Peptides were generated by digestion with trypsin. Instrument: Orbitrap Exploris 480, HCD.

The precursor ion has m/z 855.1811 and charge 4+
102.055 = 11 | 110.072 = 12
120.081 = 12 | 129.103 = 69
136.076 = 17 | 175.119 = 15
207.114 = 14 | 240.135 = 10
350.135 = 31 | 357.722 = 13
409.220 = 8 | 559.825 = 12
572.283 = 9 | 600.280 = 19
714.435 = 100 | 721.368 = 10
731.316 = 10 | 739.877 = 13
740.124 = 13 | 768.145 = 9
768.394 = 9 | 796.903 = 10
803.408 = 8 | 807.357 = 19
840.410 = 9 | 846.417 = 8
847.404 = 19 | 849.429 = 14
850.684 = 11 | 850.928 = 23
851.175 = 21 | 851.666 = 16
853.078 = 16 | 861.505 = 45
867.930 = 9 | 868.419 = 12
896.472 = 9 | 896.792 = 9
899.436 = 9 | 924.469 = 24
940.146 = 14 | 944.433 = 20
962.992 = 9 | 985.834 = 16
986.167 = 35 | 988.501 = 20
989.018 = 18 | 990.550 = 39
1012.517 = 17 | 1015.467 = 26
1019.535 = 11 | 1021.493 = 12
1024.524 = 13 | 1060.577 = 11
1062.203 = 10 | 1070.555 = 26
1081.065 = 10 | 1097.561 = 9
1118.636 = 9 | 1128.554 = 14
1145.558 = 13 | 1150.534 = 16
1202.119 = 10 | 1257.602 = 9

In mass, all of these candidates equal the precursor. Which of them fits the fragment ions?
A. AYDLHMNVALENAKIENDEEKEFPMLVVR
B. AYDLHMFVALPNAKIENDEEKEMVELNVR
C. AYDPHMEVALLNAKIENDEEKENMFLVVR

A = AYDLHMNVALENAKIENDEEKEFPMLVVR. Ion matches (b and y): 26 for A, 7 for B and 3 for C.

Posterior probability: 99%
Assigned peaks:
- 714.435: y6
- 861.505: y7
- 990.550: y8
- 986.167: y25³⁺ isotope
- 350.135: b3
- 1015.467: b9
- 924.469: y15²⁺
- 850.928: prec-NH3⁴⁺
- 851.175: prec-NH3⁴⁺ isotope
- 944.433: b8
- 988.501: y16²⁺
- 600.280: b5
- 136.076: immonium Y
- 1150.534: b20²⁺
- 853.078: b22³⁺
- 985.834: y25³⁺
- 175.119: y1
- 207.114: a2
- 1128.554: b10
- 940.146: y24³⁺
- 357.722: y6²⁺
- 1021.493: b18²⁺
- 110.072: immonium H
- 559.825: y9²⁺
- 120.081: immonium F
- 850.684: prec-H2O⁴⁺
- 102.055: immonium E
- 1081.065: y18²⁺
- 731.316: b6
- 1202.119: y20²⁺
- 1257.602: b11
- 1118.636: y9
- 572.283: a5
- 867.930: y14²⁺
- 896.472: y23³⁺
- 803.408: y13²⁺